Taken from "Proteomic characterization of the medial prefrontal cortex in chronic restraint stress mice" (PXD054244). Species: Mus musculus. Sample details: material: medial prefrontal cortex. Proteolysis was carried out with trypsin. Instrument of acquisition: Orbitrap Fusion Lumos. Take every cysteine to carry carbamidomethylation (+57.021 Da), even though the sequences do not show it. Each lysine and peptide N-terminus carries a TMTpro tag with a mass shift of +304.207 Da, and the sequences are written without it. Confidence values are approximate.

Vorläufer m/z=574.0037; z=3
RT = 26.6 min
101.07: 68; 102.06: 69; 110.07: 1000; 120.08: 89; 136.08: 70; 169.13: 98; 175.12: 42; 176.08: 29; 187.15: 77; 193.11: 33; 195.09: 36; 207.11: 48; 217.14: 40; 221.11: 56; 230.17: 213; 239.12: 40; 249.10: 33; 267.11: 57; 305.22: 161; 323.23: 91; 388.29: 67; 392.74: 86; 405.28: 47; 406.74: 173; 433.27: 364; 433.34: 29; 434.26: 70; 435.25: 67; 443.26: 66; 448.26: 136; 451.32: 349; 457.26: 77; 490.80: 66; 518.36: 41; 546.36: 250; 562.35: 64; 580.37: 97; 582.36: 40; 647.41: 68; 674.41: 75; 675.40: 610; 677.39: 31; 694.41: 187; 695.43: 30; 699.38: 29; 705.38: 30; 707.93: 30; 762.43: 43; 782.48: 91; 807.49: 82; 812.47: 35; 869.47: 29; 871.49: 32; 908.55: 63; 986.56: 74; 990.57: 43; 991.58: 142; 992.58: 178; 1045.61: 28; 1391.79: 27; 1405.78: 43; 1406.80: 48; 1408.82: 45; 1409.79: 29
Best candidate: QIEHTLNEK
Match probability: 0.99
Close rivals: none in contention
Molecular formula: C63[13C]14H128N16[15N]4O23; Calculated monoisotopic mass: 1718.9812 Da; Precursor mass error: +4.7 ppm; Matched intensity: 64%; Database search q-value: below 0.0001; Neutral mass: 1718.989 Da
Fragment assignments: imm H 110.07, b3 675.40, b1 433.27, y1 451.32, b2 546.36, y3 694.41, b4++ 406.74, tag ion 305.22, b5-H2O++ 448.26, y2 580.37, y4 807.49, b5++ 457.26, imm E 102.06, a3 647.41, imm Q 101.07, y2-H2O 562.35, y5 908.55, int. EH 267.11, int. HT-H2O 221.11, a1 405.28, a2 518.36, int. HT 239.12, b4 812.47, int. EH-H2O 249.10, y3-NH3 677.39, y6 1045.61